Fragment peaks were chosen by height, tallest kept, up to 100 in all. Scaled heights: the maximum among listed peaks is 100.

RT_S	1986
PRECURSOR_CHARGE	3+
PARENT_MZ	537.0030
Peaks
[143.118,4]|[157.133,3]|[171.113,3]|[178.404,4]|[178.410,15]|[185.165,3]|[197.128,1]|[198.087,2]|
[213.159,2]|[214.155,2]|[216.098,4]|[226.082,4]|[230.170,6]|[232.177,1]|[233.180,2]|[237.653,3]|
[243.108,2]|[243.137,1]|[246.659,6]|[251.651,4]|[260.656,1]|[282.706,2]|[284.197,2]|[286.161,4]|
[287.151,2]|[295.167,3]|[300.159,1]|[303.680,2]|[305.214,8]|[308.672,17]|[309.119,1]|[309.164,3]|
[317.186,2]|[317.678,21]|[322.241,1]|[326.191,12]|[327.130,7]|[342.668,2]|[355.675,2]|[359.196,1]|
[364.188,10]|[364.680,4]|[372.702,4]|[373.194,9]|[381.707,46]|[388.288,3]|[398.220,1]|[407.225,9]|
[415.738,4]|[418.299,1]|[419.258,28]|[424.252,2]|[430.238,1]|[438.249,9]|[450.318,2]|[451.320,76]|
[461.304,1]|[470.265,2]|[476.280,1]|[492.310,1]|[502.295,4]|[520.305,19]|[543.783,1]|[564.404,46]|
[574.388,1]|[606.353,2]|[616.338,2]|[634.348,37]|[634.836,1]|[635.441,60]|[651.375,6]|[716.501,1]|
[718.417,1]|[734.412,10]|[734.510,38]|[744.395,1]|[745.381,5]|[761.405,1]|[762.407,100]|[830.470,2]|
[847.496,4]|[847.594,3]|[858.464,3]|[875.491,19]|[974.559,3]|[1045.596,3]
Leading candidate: [+304.2071]-NTNQIVAIK[+304.2071]
Confidence in the match: 0.99
Modified residues: a TMTpro tag on the N-terminus and a TMTpro tag on K9
Error: +1.0 ppm
Backbone bonds with an ion: 8 of 8
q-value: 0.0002
Protein match: Cyclin-dependent kinase 7 (CDK7, P50613)
Position in protein: 33-41
Protein's organism: Homo sapiens
Neutral mass: 1607.987 Da
Residues the ladder does not order: none
Ion assignments: 762.407 b(4), 451.320 y(1), 635.441 y(3), 564.404 y(2), 734.510 y(4), 634.348 b(3), 419.258 b(1), 875.491 b(5), 520.305 b(2), 734.412 a(4), 305.214 whole tag, 745.381 b(4)-NH3, 216.098 internal-TN, 143.118 internal-VA-CO, 502.295 b(2)-H2O, 847.496 a(5), 847.594 y(5), 171.113 internal-VA, 858.464 b(5)-NH3, 974.559 b(6), 185.165 internal-IV-CO, 1045.596 b(7), 282.706 y(2)++, 243.108 internal-NQ, 606.353 a(3), 198.087 internal-TN-H2O, 213.159 internal-IV, 284.197 internal-IVA, 616.338 b(3)-H2O, 744.395 b(4)-H2O, 492.310 a(2), 716.501 y(4)-H2O

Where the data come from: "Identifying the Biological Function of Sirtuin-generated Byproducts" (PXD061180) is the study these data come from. Species of origin: Homo sapiens. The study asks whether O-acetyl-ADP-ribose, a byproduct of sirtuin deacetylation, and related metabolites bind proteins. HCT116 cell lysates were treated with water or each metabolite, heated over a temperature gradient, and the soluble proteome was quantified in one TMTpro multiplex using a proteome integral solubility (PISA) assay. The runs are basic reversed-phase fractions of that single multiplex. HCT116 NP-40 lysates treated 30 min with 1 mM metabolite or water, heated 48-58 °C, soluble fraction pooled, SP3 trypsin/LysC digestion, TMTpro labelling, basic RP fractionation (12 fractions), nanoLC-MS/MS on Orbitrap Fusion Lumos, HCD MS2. Sample details: strain: HCT116; material: cell lysate; extract: soluble fraction after 48-58 °C heat gradient; multiplexed treatments: water control, O-acetyl-ADP-ribose, ADP-ribose, nicotinamide, NAD, AMP (1 mM each). Protein cleavage by trypsin. Fragmentation was carried out by HCD, with Orbitrap Fusion Lumos as the instrument.